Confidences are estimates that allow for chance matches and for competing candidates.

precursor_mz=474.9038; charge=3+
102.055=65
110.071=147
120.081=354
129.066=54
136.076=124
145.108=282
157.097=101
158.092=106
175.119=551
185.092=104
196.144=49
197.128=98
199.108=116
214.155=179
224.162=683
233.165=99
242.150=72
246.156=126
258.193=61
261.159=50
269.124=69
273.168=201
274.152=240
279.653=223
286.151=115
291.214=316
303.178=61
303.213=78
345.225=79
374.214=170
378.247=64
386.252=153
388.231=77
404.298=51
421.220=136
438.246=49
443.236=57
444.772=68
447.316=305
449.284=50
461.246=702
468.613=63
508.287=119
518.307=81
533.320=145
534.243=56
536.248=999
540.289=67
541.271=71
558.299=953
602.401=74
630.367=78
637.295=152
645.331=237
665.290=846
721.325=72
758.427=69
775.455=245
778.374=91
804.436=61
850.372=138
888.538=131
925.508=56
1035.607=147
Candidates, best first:
  [iTRAQ4plex]-EFDELSPSAQR (99%)
Modifications: an iTRAQ 4-plex tag on the N-terminus
Chemical formula: C58[13C]3H95N16[15N]O22
Calculated monoisotopic mass: 1421.6909 Da
Explained intensity: 59%
Source protein: Sarcoplasmic/endoplasmic reticulum calcium ATPase 2 (Atp2a2, O55143)
Organism: Mus musculus
Order not shown by the fragments: none
Labelled peaks: 102.055 = E immonium | 120.081 = F immonium | 145.108 = intact tag | 157.097 = int. SP-CO | 158.092 = y1-NH3 | 175.119 = y1 | 185.092 = int. SP | 246.156 = a1 | 274.152 = b1 | 279.653 = y5^2 | 286.151 = y2-NH3 | 303.178 = y2 | 374.214 = y3 | 421.220 = b2 | 443.236 = y4-H2O | 461.246 = y4 | 536.248 = b3 | 540.289 = y5-H2O | 541.271 = y5-NH3 | 558.299 = y5 | 637.295 = a4 | 645.331 = y6 | 665.290 = b4 | 778.374 = b5

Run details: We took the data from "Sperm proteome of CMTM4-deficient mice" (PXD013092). The sample material stems from Mus musculus. The sample: material: sperm; itraq mix: Cmtm4 knockout and wild type. The sample was digested using trypsin. Instrument for these spectra: Q Exactive.